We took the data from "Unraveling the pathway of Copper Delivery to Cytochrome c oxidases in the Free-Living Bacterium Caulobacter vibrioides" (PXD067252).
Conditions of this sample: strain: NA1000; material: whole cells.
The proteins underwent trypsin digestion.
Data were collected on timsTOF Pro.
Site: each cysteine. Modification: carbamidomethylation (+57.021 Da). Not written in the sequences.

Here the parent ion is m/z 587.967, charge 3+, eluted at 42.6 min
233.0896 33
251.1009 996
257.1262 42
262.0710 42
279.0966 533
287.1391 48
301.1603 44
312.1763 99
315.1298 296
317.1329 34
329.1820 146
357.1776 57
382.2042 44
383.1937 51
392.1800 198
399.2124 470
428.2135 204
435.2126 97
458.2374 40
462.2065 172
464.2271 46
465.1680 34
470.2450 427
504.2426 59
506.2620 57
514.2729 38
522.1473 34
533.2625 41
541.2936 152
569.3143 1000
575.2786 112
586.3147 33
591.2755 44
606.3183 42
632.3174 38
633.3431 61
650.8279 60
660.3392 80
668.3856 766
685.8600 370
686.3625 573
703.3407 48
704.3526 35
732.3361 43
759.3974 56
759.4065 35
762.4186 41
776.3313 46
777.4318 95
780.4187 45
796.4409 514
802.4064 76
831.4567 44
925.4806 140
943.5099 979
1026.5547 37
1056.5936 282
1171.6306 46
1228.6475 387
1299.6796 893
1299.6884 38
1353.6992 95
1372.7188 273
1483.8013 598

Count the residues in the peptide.
Length: 16 residues.

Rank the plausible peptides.
- DYIAAGDIFQVVASHR: confident, 99%

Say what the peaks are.
251.10 [a2], 279.10 [b2], 312.18 [y2], 315.13 [internal AAGD], 357.18 [internal AGDI], 392.18 [b3], 399.21 [y3], 470.25 [y4], 504.24 [internal DIFQ], 569.31 [y5], 586.31 [y10 2+], 591.28 [b6], 606.32 [y11-NH3 2+], 668.39 [y6], 685.86 [y13 2+], 686.36 [y13 2+ isotope], 796.44 [y7], 943.51 [y8], 1056.59 [y9], 1171.63 [y10], 1228.65 [y11], 1299.68 [y12], 1353.70 [y13-NH3], 1483.80 [y14]

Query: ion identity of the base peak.
The peak at m/z 569.3143 is assigned to y5, which represents the last 5 residues (VASHR), charge 1+.

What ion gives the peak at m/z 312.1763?
The ion y2 gives the peak at m/z 312.1763; it corresponds to the last 2 residues (HR), charge 1+.